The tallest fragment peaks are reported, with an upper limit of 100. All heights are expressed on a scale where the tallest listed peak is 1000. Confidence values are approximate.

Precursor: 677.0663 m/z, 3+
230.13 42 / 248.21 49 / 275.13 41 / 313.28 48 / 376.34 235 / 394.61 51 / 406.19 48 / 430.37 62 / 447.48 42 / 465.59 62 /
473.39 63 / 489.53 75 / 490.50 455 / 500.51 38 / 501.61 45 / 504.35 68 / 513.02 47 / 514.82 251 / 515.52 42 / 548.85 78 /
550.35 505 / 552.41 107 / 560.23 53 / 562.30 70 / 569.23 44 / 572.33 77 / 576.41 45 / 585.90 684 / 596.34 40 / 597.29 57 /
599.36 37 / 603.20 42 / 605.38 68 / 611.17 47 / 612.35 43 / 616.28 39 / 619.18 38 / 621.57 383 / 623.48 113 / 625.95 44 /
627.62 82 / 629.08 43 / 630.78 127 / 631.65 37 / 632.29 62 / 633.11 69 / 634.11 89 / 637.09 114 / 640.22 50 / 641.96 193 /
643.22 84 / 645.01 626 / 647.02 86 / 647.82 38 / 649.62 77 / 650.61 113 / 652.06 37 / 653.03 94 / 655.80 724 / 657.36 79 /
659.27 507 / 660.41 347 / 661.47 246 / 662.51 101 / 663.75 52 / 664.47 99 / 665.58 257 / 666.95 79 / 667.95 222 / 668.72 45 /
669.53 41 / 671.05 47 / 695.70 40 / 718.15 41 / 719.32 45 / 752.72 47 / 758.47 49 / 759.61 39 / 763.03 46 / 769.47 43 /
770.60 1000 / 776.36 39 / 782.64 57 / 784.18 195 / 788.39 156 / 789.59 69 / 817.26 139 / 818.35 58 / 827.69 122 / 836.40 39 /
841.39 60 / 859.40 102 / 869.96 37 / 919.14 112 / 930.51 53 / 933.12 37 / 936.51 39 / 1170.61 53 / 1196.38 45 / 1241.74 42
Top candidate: [TMT6plex]-ALSAVSAQAAAAQK[Acetyl]NK[TMT6plex] (prob. 99%)
Precursor mass error: +1.8 ppm
Explained intensity: 35%
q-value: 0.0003
Protein: Transcription initiation factor TFIID subunit 4 (TAF4, O00268)
Protein positions: 804-819
Species: Homo sapiens
Precursor neutral mass: 2028.177 Da
Order not shown by the fragments: A1-A4, V5-S6, A7-A9, Q13-K14
Fragment assignments:
b14^2 770.60
b11^2 585.90
b10^2 550.35
y2 490.50
b12^2 621.57
b9^2 514.82
y1 376.34
y4 788.39
b15^2 827.69
y5 859.40
b4 572.33
y6 930.51
b11 1170.61
b6 758.47
b12 1241.74

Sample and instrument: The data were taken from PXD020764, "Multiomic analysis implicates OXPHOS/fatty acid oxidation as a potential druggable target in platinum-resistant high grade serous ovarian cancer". Sample species: Homo sapiens. Recorded for this sample: material: cells; health: high grade serous ovarian cancer; extract: acetyl-lysine peptide enrichment (acetylome); multiplexed conditions: cell line pairs (platinum-sensitive and resistant), carboplatin 8 h, 24 h or vehicle, plus bridge channel. The proteins had been digested by trypsin. Fragmentation by CID; spectra measured on Orbitrap Fusion. Low-resolution MS/MS; allow 0.5 m/z on fragment masses.